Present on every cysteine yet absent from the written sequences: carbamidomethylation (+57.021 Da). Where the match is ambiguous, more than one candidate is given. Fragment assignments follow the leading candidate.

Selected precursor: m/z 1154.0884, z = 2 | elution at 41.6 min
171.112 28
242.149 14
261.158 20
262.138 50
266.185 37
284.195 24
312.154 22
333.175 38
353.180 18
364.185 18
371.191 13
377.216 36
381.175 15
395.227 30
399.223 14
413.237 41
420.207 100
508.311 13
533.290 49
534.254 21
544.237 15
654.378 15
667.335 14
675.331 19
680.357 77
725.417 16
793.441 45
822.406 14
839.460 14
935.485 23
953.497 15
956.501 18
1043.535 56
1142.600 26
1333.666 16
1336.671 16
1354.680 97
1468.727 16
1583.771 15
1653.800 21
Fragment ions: 242.149 int(LQ), 261.158 int(LF), 262.138 y2, 266.185 b2-H2O, 284.195 b2, 312.154 int(PDV), 333.175 y3, 353.180 int(ELQ-H2O), 364.185 int(SYL), 371.191 int(ELQ), 395.227 b3-H2O, 413.237 b3, 420.207 y4, 508.311 b4-H2O, 533.290 y5, 654.378 b5, 667.335 b12-H2O 2+, 675.331 int(PDVSYL), 680.357 y6, 725.417 b6, 793.441 y7, 839.460 b7, 935.485 b8-H2O, 953.497 b8, 956.501 y8, 1043.535 y9, 1142.600 y10, 1333.666 b12-H2O, 1336.671 y12-H2O, 1354.680 y12, 1468.727 y13, 1653.800 y15
Proposed peptide: [Acetyl]-LKELQANNPDVSYLFLSADK (85%)
Modifications: acetylation on the N-terminus; Elemental formula: C104H163N25O34; Calculated mass: 2306.1794 Da; Mass error: -7.4 ppm; Bonds covered: 15 of 19; Protein: Alkyl hydroperoxide reductase/ Thiol specific antioxidant/ Mal allergen (Fjoh_3503, A5FE43); Protein's organism: Flavobacterium johnsoniae; Residues whose order the peaks leave open: L1-K2, L4-Q5, P9-D10, D19-K20

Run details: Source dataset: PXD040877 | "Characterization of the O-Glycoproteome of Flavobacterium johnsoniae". The sample originates from Flavobacterium johnsoniae UW101. The sample: strain: UW101; material: soluble fraction; extract: SDS-PAGE gel bands, trypsin digest. Peptides were produced with trypsin as the protease. Instrument: Orbitrap Fusion Lumos.